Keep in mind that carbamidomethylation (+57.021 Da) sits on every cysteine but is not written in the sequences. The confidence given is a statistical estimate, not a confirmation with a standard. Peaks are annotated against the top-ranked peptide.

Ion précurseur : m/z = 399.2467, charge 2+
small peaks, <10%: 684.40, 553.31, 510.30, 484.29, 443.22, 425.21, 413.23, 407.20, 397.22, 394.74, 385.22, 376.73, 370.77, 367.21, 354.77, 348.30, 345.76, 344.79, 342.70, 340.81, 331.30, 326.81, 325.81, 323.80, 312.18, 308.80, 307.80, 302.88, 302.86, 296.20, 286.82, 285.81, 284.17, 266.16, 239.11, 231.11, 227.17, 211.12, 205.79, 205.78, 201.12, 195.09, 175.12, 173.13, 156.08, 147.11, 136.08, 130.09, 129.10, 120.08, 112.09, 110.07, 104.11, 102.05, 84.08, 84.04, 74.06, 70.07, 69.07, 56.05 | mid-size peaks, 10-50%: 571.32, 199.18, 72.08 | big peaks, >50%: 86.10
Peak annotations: V immonium at 72.08, T immonium at 74.06, K-NH3 immonium at 84.08, L/I immonium at 86.10, H immonium at 110.07, y1-H2O+ at 129.10, y1-NH3+ at 130.09, y1+ at 147.11, internal LS-CO at 173.13, a2+ at 199.18, internal LS at 201.12, internal TH-CO at 211.12, b2+ at 227.17, internal TH at 239.11, y2-H2O+ at 266.16, y2+ at 284.17, b3-H2O+ at 296.20, y6++ at 342.70, y3-H2O+ at 367.21, y3+ at 385.22, internal SVTH at 425.21, y4+ at 484.29, y5-H2O+ at 553.31, y5+ at 571.32, y6+ at 684.40
Suggested sequence: LLSVTHK, secure, 99%
Formula: C36H64N10O10 | Explained intensity: 71% | Bonds covered: 6 of 6 | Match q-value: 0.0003 | Protein match: von Willebrand factor A domain-containing protein 8 (Vwa8, Q8CC88) | Position in protein: 634-640 | Taxon: Mus musculus | Order taken from the database: none

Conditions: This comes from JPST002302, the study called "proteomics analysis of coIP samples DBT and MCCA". The biological material was derived from Mus musculus. Conditions of this sample: treatment: anti-DBT antibody pull-down. Cleavage enzyme: trypsin. Fragmentation was carried out by HCD, with Q Exactive as the instrument.